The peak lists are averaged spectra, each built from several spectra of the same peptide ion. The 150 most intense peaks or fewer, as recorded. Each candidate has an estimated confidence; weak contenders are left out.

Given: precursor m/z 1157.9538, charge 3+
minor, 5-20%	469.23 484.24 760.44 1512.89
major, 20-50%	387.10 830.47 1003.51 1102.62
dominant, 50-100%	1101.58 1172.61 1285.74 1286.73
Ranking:
#1 AVTDIVDGEKPTSEEFLQNLIAVTAALDLAVTK	0.60
Interpreted peaks:
387.10: b4
830.47: y8
1101.58: y11
1102.62: y11 isotope
1172.61: y12
1285.74: y13
1286.73: y24^2+
1512.89: y15

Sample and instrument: Taxonomy: Zea mays. Peptide fragmentation: HCD. Fragment m/z values are accurate only to about 0.5.